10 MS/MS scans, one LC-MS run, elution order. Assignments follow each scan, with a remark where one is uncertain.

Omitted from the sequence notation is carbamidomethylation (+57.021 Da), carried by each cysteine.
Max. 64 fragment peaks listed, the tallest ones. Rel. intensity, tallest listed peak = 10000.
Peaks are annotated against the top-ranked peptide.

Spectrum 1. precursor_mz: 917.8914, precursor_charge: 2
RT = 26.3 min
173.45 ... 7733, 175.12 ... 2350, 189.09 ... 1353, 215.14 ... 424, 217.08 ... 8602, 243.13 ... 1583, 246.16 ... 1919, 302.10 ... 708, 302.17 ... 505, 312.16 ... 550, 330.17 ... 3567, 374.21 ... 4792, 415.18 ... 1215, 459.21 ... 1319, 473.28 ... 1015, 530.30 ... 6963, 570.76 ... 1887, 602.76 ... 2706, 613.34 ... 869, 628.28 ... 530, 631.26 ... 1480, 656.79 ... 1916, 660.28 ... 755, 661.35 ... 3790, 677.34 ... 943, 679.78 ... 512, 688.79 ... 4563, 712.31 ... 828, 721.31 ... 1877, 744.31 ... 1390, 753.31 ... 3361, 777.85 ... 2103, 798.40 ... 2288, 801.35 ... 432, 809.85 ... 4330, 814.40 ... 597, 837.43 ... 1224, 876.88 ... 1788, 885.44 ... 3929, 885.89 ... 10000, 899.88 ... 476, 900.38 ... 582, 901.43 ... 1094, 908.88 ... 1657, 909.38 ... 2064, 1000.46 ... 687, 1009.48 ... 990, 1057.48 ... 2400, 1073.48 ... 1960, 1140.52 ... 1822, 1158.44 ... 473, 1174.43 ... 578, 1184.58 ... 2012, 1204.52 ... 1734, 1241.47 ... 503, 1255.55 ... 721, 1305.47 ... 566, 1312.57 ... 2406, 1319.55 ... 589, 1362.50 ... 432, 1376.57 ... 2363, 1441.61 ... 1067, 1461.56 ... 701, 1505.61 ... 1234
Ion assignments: 175.12 y1; 189.09 a2; 215.14 internal EI-CO; 217.08 b2; 243.13 internal EI; 246.16 y2; 302.10 internal EGD; 302.17 a3; 312.16 b3-H2O; 330.17 b3; 374.21 y3; 415.18 internal IEGD; 459.21 b4; 473.28 y4; 530.30 y5; 570.76 y11-CH4SO++; 602.76 y11++; 628.28 y12-CH4SO++; 631.26 b6; 656.79 y13-CH4SO++; 660.28 y12++; 661.35 y6; 679.78 y13-H2O++; 688.79 y13++; 721.31 y14-CH4SO++; 744.31 y14-H2O++; 753.31 y14++; 777.85 y15-CH4SO++; 798.40 y7; 809.85 y15++; 885.44 y8; 885.89 p-CH4SO++; 908.88 p-H2O++; 909.38 p-H2O++ iso1; 1000.46 y9; 1057.48 y10; 1140.52 y11-CH4SO; 1174.43 b11; 1204.52 y11; 1241.47 b12-CH4SO; 1255.55 y12-CH4SO; 1305.47 b12; 1312.57 y13-CH4SO; 1319.55 y12; 1362.50 b13; 1376.57 y13; 1441.61 y14-CH4SO; 1461.56 b14; 1505.61 y14
Peptide candidates:
- SEIEGDM[Oxidation]GDSHMGVQAR	confident, 99%
Measured neutral mass: 1833.768 Da

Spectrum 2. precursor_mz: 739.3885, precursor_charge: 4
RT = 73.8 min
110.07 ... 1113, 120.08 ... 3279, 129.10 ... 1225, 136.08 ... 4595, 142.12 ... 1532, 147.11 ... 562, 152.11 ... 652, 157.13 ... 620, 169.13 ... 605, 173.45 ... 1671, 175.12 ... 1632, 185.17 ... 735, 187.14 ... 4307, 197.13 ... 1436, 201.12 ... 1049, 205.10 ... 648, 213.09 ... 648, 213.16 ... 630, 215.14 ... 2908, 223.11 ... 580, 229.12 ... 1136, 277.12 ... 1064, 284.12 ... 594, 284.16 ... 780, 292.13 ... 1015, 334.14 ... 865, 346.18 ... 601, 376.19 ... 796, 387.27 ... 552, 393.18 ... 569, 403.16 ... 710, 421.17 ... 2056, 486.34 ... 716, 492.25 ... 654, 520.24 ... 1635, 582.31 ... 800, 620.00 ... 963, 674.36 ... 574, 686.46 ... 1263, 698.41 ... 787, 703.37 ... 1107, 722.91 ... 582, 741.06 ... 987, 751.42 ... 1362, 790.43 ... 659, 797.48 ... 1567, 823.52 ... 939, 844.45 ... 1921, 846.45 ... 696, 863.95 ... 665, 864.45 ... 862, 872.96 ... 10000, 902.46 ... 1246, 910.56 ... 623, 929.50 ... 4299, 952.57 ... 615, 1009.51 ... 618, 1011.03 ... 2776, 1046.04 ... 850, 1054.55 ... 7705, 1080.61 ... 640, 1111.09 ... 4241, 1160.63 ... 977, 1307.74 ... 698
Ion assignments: 110.07 immonium H; 120.08 immonium F; 136.08 immonium Y; 175.12 y1; 185.17 internal VI-CO; 187.14 a2; 197.13 b2-H2O; 201.12 internal IS; 205.10 internal GF; 213.16 internal VI; 215.14 b2; 229.12 internal EV; 277.12 internal FE; 284.16 b3-H2O; 292.13 internal SGF; 334.14 internal GFE; 376.19 internal FEV; 387.27 y3; 393.18 internal TSGF; 421.17 internal SGFE; 486.34 y4; 582.31 y16+++; 620.00 y17+++; 674.36 y18+++; 686.46 y6; 703.37 y19+++; 722.91 y12++; 741.06 y20+++; 751.42 y13++; 823.52 y7; 844.45 y15++; 863.95 y16-H2O++; 864.45 y16-NH3++; 872.96 y16++; 929.50 y17++; 952.57 y8; 1011.03 y18++; 1046.04 y19-NH3++; 1054.55 y19++; 1080.61 y9; 1111.09 y20++; 1160.63 y21++; 1307.74 y11
Peptide candidates:
- LTSGFEVISYIGGEGHNLQEHSIVLVR	confident, 99%
Measured neutral mass: 2953.525 Da

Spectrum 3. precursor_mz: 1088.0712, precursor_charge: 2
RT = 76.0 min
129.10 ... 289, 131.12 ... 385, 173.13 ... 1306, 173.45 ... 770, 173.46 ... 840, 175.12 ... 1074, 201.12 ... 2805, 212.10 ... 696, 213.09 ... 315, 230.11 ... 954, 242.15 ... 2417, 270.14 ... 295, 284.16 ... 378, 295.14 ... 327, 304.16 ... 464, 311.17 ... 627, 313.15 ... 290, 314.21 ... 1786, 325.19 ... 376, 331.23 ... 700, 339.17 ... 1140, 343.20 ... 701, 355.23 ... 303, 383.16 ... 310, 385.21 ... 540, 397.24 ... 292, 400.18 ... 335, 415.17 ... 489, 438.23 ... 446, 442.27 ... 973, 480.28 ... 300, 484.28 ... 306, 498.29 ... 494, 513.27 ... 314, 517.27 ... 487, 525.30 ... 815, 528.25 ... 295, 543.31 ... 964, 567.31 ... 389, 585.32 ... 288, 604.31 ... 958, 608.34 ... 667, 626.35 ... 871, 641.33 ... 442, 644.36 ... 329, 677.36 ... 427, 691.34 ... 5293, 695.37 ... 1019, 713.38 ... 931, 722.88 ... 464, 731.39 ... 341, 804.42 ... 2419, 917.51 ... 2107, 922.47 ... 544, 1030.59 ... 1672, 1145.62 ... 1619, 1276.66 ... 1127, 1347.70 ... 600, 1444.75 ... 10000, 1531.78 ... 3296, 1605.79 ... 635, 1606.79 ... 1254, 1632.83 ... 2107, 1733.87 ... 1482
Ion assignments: 173.13 a2; 175.12 y1; 201.12 b2; 212.10 internal QT-H2O; 230.11 internal QT; 242.15 internal LQ; 304.16 y2; 314.21 b3; 325.19 internal LQT-H2O; 343.20 internal LQT; 355.23 internal LLQ; 415.17 internal PAMD; 442.27 b4; 517.27 y4; 525.30 b5-H2O; 528.25 internal PAMDI; 543.31 b5; 604.31 y5; 626.35 b6-H2O; 641.33 internal PAMDIL; 644.36 b6; 691.34 y6; 713.38 b7-H2O; 722.88 y13++; 731.39 b7; 804.42 y7; 917.51 y8; 922.47 y17-H2O++; 1030.59 y9; 1145.62 y10; 1276.66 y11; 1347.70 y12; 1444.75 y13; 1531.78 y14; 1632.83 y15; 1733.87 y16
Peptide candidates:
- SLLQTTSPAMDILISSNVER	confident, 99%
Measured neutral mass: 2174.128 Da

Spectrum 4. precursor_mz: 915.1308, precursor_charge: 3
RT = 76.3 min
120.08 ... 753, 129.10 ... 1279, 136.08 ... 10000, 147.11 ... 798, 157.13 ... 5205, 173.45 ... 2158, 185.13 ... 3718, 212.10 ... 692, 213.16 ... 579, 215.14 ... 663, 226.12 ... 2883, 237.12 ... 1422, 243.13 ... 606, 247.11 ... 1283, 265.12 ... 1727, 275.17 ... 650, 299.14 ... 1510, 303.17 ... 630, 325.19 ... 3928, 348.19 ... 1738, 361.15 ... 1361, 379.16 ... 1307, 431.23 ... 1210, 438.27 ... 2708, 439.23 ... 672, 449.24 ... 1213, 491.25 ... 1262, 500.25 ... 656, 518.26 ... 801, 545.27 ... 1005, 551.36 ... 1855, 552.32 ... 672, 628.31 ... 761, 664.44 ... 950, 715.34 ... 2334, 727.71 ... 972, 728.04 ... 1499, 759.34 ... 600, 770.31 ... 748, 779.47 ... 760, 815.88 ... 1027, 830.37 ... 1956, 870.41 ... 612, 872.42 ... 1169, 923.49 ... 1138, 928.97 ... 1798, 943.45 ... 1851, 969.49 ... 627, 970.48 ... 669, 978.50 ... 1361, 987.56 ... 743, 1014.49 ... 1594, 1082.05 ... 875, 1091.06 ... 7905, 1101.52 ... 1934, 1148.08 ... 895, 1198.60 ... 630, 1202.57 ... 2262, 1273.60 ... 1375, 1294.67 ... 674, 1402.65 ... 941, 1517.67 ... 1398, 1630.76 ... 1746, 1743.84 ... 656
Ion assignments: 129.10 y1-H2O; 136.08 immonium Y; 147.11 y1; 157.13 a2; 185.13 b2; 212.10 internal NP; 213.16 internal VL; 226.12 internal PQ; 237.12 y4-H2O++; 247.11 internal YT-H2O; 265.12 internal YT; 275.17 y2; 325.19 internal PQV; 348.19 b3; 361.15 internal YTN-H2O; 379.16 internal YTN; 431.23 b4-H2O; 438.27 internal PQVL; 439.23 internal NPQV; 449.24 b4; 491.25 y4; 545.27 b5-H2O; 551.36 internal PQVLI; 628.31 y5; 664.44 internal PQVLIL; 715.34 y6; 759.34 y14++; 815.88 y15++; 830.37 y7; 872.42 y16++; 928.97 y17++; 943.45 y8; 978.50 y18++; 1014.49 y9; 1082.05 y20-H2O++; 1091.06 y20++; 1101.52 y10; 1148.08 y21++; 1198.60 y22++; 1202.57 y11; 1273.60 y12; 1402.65 y13; 1517.67 y14; 1630.76 y15; 1743.84 y16
Peptide candidates:
- AIYTNPQVLILDEATSALDSHSEQK	confident, 99%
Measured neutral mass: 2742.371 Da

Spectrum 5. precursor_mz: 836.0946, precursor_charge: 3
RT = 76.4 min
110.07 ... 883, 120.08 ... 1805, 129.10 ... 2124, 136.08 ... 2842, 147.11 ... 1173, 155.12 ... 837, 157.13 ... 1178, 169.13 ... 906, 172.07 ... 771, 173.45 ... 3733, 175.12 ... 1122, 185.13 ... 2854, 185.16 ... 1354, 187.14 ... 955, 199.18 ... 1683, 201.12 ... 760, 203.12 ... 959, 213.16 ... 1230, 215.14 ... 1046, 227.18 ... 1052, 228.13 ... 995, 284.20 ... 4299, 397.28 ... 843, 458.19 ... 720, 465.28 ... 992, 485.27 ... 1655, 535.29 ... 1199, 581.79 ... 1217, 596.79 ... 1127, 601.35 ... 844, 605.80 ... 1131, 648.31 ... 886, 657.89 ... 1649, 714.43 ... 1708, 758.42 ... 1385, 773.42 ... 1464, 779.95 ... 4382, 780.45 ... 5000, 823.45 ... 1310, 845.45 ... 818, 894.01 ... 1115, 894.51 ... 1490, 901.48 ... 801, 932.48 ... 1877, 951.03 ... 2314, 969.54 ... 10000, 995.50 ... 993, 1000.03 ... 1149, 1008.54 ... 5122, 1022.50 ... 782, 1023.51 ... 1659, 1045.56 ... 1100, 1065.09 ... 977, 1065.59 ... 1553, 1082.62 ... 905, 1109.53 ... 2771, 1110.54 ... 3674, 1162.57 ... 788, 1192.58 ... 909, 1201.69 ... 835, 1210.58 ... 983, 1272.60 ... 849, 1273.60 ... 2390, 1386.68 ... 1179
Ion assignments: 120.08 immonium F; 175.12 y1; 485.27 y9++; 581.79 b11++; 773.42 y7; 969.54 y9; 1065.59 y10-NH3; 1082.62 y10; 1162.57 b11
Peptide candidates:
- TGDKVFISEQGMMIPVGEELLGR	possible, 60%
Measured neutral mass: 2505.262 Da

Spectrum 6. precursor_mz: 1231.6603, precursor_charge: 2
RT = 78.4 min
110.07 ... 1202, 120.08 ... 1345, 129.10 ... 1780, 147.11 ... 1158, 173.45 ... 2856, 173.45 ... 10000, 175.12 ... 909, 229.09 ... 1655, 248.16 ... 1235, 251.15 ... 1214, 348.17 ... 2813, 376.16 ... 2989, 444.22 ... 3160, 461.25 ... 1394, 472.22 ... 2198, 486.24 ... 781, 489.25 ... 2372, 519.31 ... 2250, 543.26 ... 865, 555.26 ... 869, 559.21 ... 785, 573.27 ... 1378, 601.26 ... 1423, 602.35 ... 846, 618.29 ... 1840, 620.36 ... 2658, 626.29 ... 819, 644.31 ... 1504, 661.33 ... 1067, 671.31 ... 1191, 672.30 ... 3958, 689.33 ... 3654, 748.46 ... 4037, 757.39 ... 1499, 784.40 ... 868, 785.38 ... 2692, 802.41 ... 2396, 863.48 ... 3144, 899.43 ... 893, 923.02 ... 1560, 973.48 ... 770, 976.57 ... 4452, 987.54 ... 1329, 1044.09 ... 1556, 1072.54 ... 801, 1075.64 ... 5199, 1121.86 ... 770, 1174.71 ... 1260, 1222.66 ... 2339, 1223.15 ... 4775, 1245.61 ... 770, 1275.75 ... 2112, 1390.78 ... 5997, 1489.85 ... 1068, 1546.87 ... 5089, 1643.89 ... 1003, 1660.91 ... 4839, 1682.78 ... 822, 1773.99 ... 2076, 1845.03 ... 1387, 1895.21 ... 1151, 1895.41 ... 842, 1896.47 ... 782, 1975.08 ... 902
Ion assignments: 120.08 immonium F; 129.10 y1-H2O; 147.11 y1; 229.09 b3; 248.16 y2; 348.17 a4; 376.16 b4; 461.25 a5; 472.22 b5-NH3; 489.25 b5; 519.31 y5; 601.26 b6-NH3; 602.35 y6-H2O; 618.29 b6; 620.36 y6; 661.33 a7; 671.31 b7-H2O; 672.30 b7-NH3; 689.33 b7; 748.46 y7; 784.40 b8-H2O; 785.38 b8-NH3; 802.41 b8; 863.48 y8; 899.43 b9-NH3; 923.02 y18++; 973.48 b10; 976.57 y9; 987.54 y19++; 1044.09 y20++; 1072.54 b11; 1075.64 y10; 1174.71 y11; 1222.66 p-H2O++; 1223.15 p-NH3++; 1275.75 y12; 1390.78 y13; 1489.85 y14; 1546.87 y15; 1643.89 y16-NH3; 1660.91 y16; 1773.99 y17; 1845.03 y18
Peptide candidates:
- GGNFLEALNGVDTVVLDKTGTLTK	confident, 99%
Measured neutral mass: 2461.306 Da

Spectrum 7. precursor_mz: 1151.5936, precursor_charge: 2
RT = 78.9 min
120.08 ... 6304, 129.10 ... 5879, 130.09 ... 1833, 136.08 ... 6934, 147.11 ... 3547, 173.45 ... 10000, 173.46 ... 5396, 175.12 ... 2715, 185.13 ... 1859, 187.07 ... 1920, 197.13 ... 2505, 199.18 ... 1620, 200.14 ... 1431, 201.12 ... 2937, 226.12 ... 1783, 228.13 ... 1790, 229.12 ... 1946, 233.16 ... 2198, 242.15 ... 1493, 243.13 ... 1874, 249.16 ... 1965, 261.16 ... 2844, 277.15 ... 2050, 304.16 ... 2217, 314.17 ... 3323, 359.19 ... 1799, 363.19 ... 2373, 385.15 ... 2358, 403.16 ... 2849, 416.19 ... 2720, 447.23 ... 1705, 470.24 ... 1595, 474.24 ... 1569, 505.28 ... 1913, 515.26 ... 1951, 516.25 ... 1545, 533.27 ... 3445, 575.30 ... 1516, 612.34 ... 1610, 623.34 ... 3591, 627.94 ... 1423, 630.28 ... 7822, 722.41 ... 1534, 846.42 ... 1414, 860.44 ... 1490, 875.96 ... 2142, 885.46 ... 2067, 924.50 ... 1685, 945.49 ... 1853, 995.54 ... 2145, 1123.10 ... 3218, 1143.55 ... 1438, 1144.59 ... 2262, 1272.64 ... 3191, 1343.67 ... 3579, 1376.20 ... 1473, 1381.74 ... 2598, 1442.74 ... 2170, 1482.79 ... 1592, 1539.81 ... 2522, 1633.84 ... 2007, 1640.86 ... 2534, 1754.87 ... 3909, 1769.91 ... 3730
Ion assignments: 120.08 immonium F; 129.10 y1-H2O; 130.09 y1-NH3; 147.11 y1; 228.13 internal VAG; 242.15 internal AAV; 304.16 b3; 505.28 a6; 515.26 b6-H2O; 533.27 b6; 575.30 y5; 846.42 y8; 860.44 b9; 885.46 y19++; 945.49 y9; 1144.59 y12; 1272.64 y14; 1343.67 y15; 1442.74 y16; 1769.91 y19
Peptide candidates:
- FGVSAAPVMVAGAGAAVAAEAVEEK	probable, 90%
Measured neutral mass: 2301.173 Da

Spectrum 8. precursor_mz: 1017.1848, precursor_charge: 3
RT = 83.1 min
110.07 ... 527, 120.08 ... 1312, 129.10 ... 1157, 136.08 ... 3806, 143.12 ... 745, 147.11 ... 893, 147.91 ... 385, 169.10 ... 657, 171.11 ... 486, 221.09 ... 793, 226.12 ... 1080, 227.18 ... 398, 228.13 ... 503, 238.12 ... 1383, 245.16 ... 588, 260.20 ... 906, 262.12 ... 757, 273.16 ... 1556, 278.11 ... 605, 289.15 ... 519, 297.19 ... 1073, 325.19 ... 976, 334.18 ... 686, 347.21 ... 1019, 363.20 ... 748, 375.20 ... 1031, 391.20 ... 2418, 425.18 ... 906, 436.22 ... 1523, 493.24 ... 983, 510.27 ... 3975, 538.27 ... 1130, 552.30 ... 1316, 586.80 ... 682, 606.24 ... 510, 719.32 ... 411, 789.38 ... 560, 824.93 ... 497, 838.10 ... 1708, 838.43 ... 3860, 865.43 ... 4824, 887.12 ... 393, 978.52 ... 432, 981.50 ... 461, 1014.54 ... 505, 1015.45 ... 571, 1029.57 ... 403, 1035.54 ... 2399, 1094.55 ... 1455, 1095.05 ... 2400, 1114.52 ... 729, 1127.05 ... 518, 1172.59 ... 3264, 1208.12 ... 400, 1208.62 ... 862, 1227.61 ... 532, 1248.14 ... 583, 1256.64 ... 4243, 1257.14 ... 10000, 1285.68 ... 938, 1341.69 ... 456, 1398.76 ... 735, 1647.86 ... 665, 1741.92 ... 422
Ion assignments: 110.07 immonium H; 120.08 immonium F; 129.10 y1-H2O; 136.08 immonium Y; 143.12 a2; 147.11 y1; 169.10 internal PA; 171.11 b2; 221.09 internal YG; 226.12 internal PAG; 227.18 internal II; 228.13 internal AGV; 260.20 y2; 325.19 internal PAGV; 334.18 b3; 363.20 a4; 391.20 b4; 510.27 a5; 538.27 b5; 552.30 y4; 586.80 y10++; 606.24 internal PTDYE; 719.32 internal PTDYEL; 865.43 y7; 978.52 y8; 1014.54 y18++; 1035.54 y9; 1094.55 y19++; 1095.05 y19++ iso1; 1172.59 y10; 1208.12 y22++; 1208.62 y22++ iso1; 1248.14 y23-NH3++; 1256.64 y23++; 1257.14 y23++ iso1; 1285.68 y11; 1398.76 y12
Peptide candidates:
- GLYGFPAGVCTSVNEVIIHGIPTDYELK	confident, 99%
Measured neutral mass: 3048.533 Da

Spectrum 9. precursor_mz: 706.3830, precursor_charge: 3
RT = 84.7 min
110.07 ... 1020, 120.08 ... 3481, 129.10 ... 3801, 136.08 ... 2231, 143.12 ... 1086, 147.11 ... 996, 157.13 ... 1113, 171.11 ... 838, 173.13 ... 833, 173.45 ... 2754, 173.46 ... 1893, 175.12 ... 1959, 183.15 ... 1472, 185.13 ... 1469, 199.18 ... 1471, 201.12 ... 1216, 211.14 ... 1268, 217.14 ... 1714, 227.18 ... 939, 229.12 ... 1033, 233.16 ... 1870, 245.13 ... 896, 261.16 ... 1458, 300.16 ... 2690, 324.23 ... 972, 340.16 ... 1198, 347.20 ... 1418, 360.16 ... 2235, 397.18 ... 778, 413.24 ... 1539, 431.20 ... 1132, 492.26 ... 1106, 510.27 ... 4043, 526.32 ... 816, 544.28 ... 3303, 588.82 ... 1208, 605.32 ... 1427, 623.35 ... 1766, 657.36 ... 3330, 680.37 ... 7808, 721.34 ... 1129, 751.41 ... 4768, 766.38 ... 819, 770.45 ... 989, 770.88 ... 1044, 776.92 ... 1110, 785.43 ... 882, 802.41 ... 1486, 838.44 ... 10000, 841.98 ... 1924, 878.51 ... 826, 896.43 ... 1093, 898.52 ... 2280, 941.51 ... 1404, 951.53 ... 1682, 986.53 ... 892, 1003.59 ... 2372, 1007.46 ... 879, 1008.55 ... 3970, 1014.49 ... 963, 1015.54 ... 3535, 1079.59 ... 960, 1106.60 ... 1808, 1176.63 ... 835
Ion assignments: 136.08 immonium Y; 143.12 internal IG-CO; 157.13 internal LA-CO; 171.11 internal IG; 173.13 internal LS-CO; 175.12 y1; 185.13 internal LA; 199.18 internal II-CO; 201.12 internal LS; 217.14 a2; 227.18 internal II; 229.12 internal LD; 245.13 b2; 300.16 internal DLA; 347.20 y3; 360.16 b3; 413.24 internal LDLA; 492.26 y4-H2O; 510.27 y4; 544.28 b5; 588.82 y12++; 623.35 y5; 657.36 b6; 680.37 y6; 751.41 y7; 770.45 b7; 838.44 y8; 941.51 b10; 951.53 y9; 1008.55 y10; 1079.59 y11; 1176.63 y12
Peptide candidates:
- MLDLAIIGGGPAGLSAGLYATR	confident, 99%
Measured neutral mass: 2116.127 Da

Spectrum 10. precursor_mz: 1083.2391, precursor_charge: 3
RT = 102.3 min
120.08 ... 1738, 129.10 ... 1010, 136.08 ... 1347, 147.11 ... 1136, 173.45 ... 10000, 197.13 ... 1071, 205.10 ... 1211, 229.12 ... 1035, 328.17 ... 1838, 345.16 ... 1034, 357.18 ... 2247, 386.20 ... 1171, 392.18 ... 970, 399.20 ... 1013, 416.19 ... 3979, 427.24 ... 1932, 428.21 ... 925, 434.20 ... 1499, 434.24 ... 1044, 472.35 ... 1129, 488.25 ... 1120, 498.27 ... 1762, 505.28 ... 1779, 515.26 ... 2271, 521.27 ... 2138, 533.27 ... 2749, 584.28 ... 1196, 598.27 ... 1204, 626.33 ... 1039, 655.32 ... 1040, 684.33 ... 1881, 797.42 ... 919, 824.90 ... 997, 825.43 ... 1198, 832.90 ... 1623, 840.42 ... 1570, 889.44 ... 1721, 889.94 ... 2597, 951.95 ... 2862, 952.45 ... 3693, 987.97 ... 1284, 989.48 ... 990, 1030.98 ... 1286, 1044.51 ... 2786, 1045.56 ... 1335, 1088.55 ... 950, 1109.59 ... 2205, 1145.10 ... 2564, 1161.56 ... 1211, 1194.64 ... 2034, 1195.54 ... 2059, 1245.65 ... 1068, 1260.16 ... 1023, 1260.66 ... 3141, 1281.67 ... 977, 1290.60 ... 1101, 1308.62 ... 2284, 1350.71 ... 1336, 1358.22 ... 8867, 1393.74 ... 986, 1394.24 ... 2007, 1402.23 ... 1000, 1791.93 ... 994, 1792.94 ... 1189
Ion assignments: 120.08 immonium F; 129.10 y1-H2O; 147.11 y1; 205.10 b2; 328.17 internal PVM; 427.24 internal PVMV; 472.35 y4; 498.27 internal PVMVA; 505.28 a6; 515.26 b6-H2O; 533.27 b6; 825.43 y14++; 1045.56 y20++; 1109.59 y22++; 1145.10 y23++; 1194.64 y24++; 1260.16 y25++; 1350.71 y11; 1358.22 y27++; 1393.74 y28++; 1394.24 y28++ iso1; 1791.93 y16; 1792.94 y16 iso1
Peptide candidates:
- FGVSAAPVMVAGAGAAVAAEAVEEKTEFDVILK	probable, 90%
Measured neutral mass: 3246.695 Da

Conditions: Species listed for the study: Sulfurospirillum multivorans and Sulfurospirillum cavolei NBRC 109482. Conditions of this sample: material: cells; extract: crude extract, short SDS gel cleanup. Peptides were produced with trypsin as the protease. How were the spectra acquired? On Orbitrap Fusion, using HCD.